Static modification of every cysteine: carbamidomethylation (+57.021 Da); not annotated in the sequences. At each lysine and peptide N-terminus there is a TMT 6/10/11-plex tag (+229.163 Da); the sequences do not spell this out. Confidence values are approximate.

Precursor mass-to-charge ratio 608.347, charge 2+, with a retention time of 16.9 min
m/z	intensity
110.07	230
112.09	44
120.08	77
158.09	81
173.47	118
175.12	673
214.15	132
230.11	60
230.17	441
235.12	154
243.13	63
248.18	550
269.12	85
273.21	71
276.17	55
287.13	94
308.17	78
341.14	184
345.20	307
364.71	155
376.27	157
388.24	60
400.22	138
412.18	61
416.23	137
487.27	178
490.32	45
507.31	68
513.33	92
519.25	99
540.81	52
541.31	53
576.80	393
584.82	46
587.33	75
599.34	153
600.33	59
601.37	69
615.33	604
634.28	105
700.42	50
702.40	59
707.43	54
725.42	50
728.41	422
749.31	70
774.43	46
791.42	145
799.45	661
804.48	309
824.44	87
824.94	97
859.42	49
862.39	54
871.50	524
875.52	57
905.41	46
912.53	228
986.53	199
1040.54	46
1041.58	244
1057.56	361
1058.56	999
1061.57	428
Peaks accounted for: Imm-R-NH3 (112.09) | y1-NH3 (158.09) | y1 (175.12) | tag ion (230.17) | y2-NH3 (287.13) | b1 (345.20) | a2 (388.24) | b2 (416.23) | b3 (487.27) | a4 (587.33) | precursor-H2O(2+) (599.34) | y5 (601.37) | b4 (615.33) | a5 (700.42) | b5 (728.41) | b6 (799.45) | y8 (871.50) | b7 (912.53) | b8 (1041.58)
Peptide matches:
- DAAQLALER	0.99
Molecular formula: C49[13C]4H91N14[15N]O17; Calculated mass: 1214.6822 Da; Explained intensity: 44%; Backbone bonds with an ion: 8 of 8; Protein's organism: Chaetomium thermophilum; Neutral mass: 1214.679 Da; Order not shown by the fragments: none

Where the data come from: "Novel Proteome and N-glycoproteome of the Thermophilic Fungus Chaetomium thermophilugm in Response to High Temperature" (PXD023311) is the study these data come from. This one is from Thermochaetoides thermophila. Enzyme used for proteolysis: trypsin. Fragmentation: HCD; instrument: Q Exactive Plus.